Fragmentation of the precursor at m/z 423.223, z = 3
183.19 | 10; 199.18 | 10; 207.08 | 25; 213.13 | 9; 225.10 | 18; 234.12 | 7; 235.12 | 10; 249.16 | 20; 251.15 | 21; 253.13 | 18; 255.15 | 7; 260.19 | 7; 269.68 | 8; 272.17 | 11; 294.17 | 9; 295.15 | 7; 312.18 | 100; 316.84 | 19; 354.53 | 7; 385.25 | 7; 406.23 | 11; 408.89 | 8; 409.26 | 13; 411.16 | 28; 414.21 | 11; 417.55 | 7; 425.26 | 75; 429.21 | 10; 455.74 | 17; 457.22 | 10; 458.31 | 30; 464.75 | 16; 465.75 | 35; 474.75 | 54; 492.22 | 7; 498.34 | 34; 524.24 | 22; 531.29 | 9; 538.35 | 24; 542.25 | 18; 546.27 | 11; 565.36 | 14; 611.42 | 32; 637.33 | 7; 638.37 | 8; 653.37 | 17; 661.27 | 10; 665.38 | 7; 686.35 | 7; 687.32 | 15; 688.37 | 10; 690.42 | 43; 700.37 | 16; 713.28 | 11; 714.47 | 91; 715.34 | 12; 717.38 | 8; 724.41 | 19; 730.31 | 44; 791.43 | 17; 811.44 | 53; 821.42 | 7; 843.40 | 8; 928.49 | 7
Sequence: [+43.0058]-YIHSADIIHR
Confidence: confident
Other contenders: nothing close
Chemical formula: C56H86N18O16
Theoretical neutral mass: 1266.6469 Da
Cleavages seen: 8 of 9
Protein match: Mitogen-activated protein kinase 14 (MAPK14, Q16539)
Protein positions: 140-149
Organism: Homo sapiens
Order not shown by the fragments: H9-R10
Fragment assignments:
183.19 | 10 [unassigned]; 199.18 | 10 [unassigned]; 207.08 | 25 [b1]; 213.13 | 9 [y3++]; 225.10 | 18 [internal HS]; 234.12 | 7 [unassigned]; 235.12 | 10 [unassigned]; 249.16 | 20 [unassigned]; 251.15 | 21 [internal IH]; 253.13 | 18 [unassigned]; 255.15 | 7 [unassigned]; 260.19 | 7 [unassigned]; 269.68 | 8 [y4++]; 272.17 | 11 [unassigned]; 294.17 | 9 [y2-H2O]; 295.15 | 7 [y2-NH3]; 312.18 | 100 [y2]; 316.84 | 19 [y8+++]; 354.53 | 7 [y9+++]; 385.25 | 7 [unassigned]; 406.23 | 11 [y7++]; 408.89 | 8 [unassigned]; 409.26 | 13 [unassigned]; 411.16 | 28 [internal HSAD]; 414.21 | 11 [unassigned]; 417.55 | 7 [prec-NH3+++]; 425.26 | 75 [y3]; 429.21 | 10 [unassigned]; 455.74 | 17 [unassigned]; 457.22 | 10 [b3]; 458.31 | 30 [unassigned]; 464.75 | 16 [unassigned]; 465.75 | 35 [y8-H2O++]; 474.75 | 54 [y8++]; 492.22 | 7 [unassigned]; 498.34 | 34 [unassigned]; 524.24 | 22 [unassigned]; 531.29 | 9 [y9++]; 538.35 | 24 [y4]; 542.25 | 18 [unassigned]; 546.27 | 11 [unassigned]; 565.36 | 14 [unassigned]; 611.42 | 32 [unassigned]; 637.33 | 7 [unassigned]; 638.37 | 8 [unassigned]; 653.37 | 17 [y5]; 661.27 | 10 [unassigned]; 665.38 | 7 [unassigned]; 686.35 | 7 [unassigned]; 687.32 | 15 [unassigned]; 688.37 | 10 [unassigned]; 690.42 | 43 [unassigned]; 700.37 | 16 [unassigned]; 713.28 | 11 [unassigned]; 714.47 | 91 [unassigned]; 715.34 | 12 [unassigned]; 717.38 | 8 [unassigned]; 724.41 | 19 [y6]; 730.31 | 44 [b6]; 791.43 | 17 [unassigned]; 811.44 | 53 [y7]; 821.42 | 7 [unassigned]; 843.40 | 8 [b7]; 928.49 | 7 [unassigned]

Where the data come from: Material from Homo sapiens was analysed. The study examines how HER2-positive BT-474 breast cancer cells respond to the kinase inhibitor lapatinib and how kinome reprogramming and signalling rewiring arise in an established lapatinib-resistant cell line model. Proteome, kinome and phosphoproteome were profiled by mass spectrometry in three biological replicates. The proteins were cleaved with trypsin. Fragmentation | HCD.